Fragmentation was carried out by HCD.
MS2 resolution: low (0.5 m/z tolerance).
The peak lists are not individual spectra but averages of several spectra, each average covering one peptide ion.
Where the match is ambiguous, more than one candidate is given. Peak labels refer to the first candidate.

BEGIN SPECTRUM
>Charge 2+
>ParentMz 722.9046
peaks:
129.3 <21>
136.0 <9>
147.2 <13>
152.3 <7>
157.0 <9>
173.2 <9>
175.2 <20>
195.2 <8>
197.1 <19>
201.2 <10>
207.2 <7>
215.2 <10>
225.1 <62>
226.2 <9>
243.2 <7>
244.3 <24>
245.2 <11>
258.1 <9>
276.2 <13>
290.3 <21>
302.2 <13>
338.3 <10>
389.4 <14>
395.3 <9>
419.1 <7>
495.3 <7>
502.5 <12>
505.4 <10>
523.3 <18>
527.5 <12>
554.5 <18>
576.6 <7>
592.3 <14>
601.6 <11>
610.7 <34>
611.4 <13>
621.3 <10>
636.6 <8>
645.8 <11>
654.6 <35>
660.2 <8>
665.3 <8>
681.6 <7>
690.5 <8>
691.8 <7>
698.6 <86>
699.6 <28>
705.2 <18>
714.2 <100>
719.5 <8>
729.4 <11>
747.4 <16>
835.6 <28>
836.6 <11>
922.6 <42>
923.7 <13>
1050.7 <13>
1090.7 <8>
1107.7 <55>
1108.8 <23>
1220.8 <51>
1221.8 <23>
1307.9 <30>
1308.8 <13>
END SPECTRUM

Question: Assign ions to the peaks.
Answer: 175.2: y1, 276.2: y2, 389.4: y3, 502.5: y4, 698.6: y6, 835.6: y7, 922.6: y8, 1050.7: y9, 1107.7: y10, 554.5: y10^2+, 1220.8: y11, 1307.9: y12, 654.6: y12^2+, 225.1: b2, 338.3: b3, 395.3: b4, 523.3: b5, 747.4: b7, 681.6: y6-NH3, 1090.7: y10-NH3, 207.2: b2-H2O, 505.4: b5-H2O, 592.3: b6-H2O, 729.4: b7-H2O, 576.6: b11-H2O^2+, 197.1: a2, 495.3: a5, 719.5: a7, 714.2: precursor-H2O^2+, 699.6: y6 iso1, 836.6: y7 iso1, 923.7: y8 iso1, 1108.8: y10 iso1, 1221.8: y11 iso1, 1308.8: y12 iso1

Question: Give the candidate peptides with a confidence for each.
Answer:
1. HSLGQSHPVLLTR (confident, 99%)

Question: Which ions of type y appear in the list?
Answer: y1, y2, y3, y4, y6, y7, y8, y9, y10, y11 and y12.

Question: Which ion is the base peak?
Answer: m/z 714.2 is due to precursor-H2O^2+, that is, the whole peptide after loss of water.